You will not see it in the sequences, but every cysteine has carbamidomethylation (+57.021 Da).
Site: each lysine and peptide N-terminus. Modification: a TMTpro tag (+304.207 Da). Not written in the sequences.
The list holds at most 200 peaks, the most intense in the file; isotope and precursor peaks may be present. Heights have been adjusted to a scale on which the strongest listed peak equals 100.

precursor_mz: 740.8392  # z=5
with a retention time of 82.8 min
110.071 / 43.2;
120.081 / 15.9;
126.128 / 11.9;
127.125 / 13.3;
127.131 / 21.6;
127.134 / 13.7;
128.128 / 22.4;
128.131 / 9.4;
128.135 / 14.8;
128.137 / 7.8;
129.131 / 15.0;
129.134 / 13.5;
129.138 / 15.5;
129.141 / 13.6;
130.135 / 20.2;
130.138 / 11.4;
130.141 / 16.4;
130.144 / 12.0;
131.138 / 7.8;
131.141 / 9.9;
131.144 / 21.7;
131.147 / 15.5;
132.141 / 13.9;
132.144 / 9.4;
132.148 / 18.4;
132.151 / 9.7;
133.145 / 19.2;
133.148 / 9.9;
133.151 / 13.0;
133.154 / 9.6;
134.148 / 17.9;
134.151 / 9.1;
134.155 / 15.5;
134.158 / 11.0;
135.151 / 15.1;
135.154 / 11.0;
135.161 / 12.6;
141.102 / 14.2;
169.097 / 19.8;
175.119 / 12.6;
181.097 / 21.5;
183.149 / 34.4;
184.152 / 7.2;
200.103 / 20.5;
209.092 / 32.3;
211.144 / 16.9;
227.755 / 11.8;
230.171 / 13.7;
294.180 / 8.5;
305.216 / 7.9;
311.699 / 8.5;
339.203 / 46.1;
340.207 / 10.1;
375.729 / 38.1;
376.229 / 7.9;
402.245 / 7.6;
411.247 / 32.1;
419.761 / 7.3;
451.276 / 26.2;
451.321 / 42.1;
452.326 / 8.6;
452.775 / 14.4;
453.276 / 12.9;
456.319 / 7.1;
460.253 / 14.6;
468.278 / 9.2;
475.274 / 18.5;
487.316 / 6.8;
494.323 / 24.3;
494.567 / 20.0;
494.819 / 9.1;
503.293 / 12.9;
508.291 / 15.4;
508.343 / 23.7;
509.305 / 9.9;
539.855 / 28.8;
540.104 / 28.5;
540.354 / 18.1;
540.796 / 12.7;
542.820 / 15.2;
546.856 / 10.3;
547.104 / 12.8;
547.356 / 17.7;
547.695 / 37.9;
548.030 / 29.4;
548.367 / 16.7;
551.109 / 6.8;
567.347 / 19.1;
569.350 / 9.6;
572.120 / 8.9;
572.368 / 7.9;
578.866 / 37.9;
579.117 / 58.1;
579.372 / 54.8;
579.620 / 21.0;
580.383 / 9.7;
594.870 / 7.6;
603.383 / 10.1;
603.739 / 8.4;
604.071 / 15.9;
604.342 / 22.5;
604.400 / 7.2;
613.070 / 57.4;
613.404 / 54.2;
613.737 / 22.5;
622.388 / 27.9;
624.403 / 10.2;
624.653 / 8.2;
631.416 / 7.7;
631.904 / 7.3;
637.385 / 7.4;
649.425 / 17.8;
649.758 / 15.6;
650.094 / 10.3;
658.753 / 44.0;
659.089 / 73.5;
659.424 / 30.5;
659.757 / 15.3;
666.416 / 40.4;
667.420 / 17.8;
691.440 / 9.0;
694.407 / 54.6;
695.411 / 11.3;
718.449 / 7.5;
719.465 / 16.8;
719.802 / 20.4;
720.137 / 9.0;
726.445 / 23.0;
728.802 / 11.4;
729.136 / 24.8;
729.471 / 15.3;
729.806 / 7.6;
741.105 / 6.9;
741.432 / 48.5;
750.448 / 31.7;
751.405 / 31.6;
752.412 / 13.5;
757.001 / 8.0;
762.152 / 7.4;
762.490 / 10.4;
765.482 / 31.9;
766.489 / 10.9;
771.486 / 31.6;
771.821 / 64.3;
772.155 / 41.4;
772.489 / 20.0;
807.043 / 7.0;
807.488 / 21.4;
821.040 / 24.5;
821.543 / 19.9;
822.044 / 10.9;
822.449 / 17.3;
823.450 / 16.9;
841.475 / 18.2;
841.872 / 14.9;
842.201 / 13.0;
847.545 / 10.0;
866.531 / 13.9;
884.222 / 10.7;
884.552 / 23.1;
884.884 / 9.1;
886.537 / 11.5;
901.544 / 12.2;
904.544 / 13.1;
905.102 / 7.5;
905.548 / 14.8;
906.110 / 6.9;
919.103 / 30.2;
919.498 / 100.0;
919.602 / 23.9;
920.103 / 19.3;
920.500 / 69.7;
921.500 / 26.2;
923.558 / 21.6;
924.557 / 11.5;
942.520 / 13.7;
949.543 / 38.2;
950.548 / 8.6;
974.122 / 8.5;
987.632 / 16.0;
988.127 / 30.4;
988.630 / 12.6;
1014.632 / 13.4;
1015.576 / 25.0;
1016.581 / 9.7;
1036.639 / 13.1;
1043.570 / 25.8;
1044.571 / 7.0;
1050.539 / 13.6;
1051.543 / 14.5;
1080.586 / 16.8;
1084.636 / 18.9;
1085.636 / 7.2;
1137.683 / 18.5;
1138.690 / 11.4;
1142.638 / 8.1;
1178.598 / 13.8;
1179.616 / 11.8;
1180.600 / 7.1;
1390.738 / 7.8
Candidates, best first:
  KKPVFQPVHPIQPIQMPAFTTVQR, 99%
Error: -1.0 ppm; Bonds covered: 15 of 23; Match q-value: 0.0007; From protein: CCR4-NOT transcription complex subunit 10 (CNOT10, Q9H9A5); Organism: Homo sapiens; Precursor neutral mass: 3699.160 Da
Assignments: 110.071: H immonium | 120.081: F immonium | 126.128: reporter ion | 127.125: reporter ion | 127.131: reporter ion | 127.134: reporter ion | 128.128: reporter ion | 128.131: reporter ion | 128.135: reporter ion | 128.137: reporter ion | 129.131: reporter ion | 129.134: reporter ion | 129.138: reporter ion | 129.141: reporter ion | 130.135: reporter ion | 130.138: reporter ion | 130.141: reporter ion | 130.144: reporter ion | 131.138: reporter ion | 131.141: reporter ion | 131.144: reporter ion | 131.147: reporter ion | 132.141: reporter ion | 132.144: reporter ion | 132.148: reporter ion | 132.151: reporter ion | 133.145: reporter ion | 133.148: reporter ion | 133.151: reporter ion | 133.154: reporter ion | 134.148: reporter ion | 134.151: reporter ion | 134.155: reporter ion | 134.158: reporter ion | 135.151: reporter ion | 135.154: reporter ion | 135.161: reporter ion | 175.119: y1 | 305.216: cleaved tag | 339.203: internal PIQ | 340.207: internal PIQ 13C | 402.245: y3 | 460.253: y8++ | 503.293: y4 | 547.695: b6+++ | 548.030: b6+++ 13C | 548.367: b6+++ 13C2 | 604.342: y5 | 613.070: b8+++ | 613.404: b8+++ 13C | 613.737: b8+++ 13C2 | 658.753: b9+++ | 659.089: b9+++ 13C | 659.424: b9+++ 13C2 | 659.757: b9+++ 13C3 | 728.802: b11+++ | 729.136: b11+++ 13C | 729.471: b11+++ 13C2 | 729.806: b11+++ 13C3 | 751.405: y6 | 752.412: y6 13C | 757.001: b5++ | 771.486: b12+++ | 771.821: b12+++ 13C | 772.155: b12+++ 13C2 | 772.489: b12+++ 13C3 | 821.040: b6++ | 821.543: b6++ 13C | 822.044: b6++ 13C2 | 822.449: y7 | 823.450: y7 13C | 884.222: b15+++ | 884.552: b15+++ 13C | 884.884: b15+++ 13C2 | 919.103: b8++ | 919.498: y8 | 919.602: b8++ 13C | 920.103: b8++ 13C2 | 920.500: y8 13C | 921.500: y8 13C2 | 987.632: b9++ | 988.127: b9++ 13C | 988.630: b9++ 13C2 | 1050.539: y9 | 1051.543: y9 13C | 1178.598: y10
Probably mixed in: FGIQAQMVTTDFQK, charge 3, m/z 741.41; its peaks: 451.321: y1 | 509.305: b2 | 622.388: b3 | 726.445: y3 | 750.448: b4 | 841.475: y4 | 942.520: y5 | 949.543: b6 | 1043.570: y6 | 1080.586: b7 | 1142.638: y7

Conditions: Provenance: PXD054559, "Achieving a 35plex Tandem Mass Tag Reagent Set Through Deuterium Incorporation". Sample organism: Homo sapiens. The sample: material: cells. Cleaved with trypsin. The experiment used HCD for fragmentation.